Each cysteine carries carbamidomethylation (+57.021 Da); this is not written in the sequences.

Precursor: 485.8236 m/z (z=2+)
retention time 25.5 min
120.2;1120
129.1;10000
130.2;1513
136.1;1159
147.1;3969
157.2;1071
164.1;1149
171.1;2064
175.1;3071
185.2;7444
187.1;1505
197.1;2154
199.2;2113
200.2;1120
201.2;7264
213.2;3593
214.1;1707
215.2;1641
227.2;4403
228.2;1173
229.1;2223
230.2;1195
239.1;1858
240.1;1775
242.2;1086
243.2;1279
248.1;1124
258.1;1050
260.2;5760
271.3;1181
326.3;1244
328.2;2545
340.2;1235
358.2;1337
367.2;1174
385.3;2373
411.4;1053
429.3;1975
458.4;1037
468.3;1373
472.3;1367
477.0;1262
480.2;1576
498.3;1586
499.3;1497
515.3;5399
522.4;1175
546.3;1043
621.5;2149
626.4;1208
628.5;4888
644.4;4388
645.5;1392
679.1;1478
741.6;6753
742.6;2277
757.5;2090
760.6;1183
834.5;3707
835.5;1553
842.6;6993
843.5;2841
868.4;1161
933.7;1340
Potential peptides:
1) KTLIGLGLR [50%]
2) KTLLGLGLR [50%]
Ion assignments (first sequence):
y1-H2O 157.2
y1 175.1
b2-NH3 213.2
b2 230.2
b3-NH3 326.3
y4 458.4
parent-H2O++ 477.0
y5-NH3 498.3
y5 515.3
b6 626.4
y6 628.5
y7 741.6
y7 M+1 742.6
y8 842.6
y8 M+1 843.5

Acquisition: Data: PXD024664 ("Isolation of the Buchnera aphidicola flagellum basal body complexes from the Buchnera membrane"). Taxon: Buchnera aphidicola str. APS (Acyrthosiphon pisum). Conditions of this sample: strain: APS (symbiont of Acyrthosiphon pisum); material: Buchnera cells isolated from pea aphids; host: Acyrthosiphon pisum line LSR1, 4th instar. Proteins were cut into peptides with trypsin. Instrument = Orbitrap Fusion. Expect fragment mass errors of up to 0.5 m/z.